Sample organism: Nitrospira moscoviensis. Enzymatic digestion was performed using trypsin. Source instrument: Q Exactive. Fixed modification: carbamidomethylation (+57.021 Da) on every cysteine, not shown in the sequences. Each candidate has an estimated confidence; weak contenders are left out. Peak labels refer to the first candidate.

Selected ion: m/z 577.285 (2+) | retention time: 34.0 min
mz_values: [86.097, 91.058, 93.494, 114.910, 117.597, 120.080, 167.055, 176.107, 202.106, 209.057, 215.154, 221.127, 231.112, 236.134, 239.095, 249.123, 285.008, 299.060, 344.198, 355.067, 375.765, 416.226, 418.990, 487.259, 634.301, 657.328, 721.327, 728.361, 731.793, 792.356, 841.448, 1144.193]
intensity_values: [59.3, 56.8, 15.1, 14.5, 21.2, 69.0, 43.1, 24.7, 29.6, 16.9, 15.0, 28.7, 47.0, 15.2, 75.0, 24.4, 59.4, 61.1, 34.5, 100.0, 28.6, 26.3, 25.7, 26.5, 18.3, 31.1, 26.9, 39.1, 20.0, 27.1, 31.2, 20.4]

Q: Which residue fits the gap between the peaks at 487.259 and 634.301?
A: The peaks are 147.042 apart, matching methionine (M) with oxidation with residue mass 147.035.

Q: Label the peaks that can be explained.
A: y4 at 416.226; y5 +A at 487.259; y6 +M[+15.9949] at 634.301; y7 +S at 721.327; y8 +A at 792.356; b2 +FT at 249.123; y7-CH4SO at 657.328; y9-CH4SO at 841.448; b2-H2O at 231.112; b3-H2O at 344.198; a2 at 221.127; immonium L/I at 86.097; immonium F at 120.080

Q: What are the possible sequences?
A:
  FTLASM[+15.9949]ASPGR | 99%

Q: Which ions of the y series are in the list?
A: y4, y5, y6, y7 and y8.

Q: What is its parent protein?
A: Valine--tRNA ligase (valS, A0A0K2GDE5), residues 581 to 591.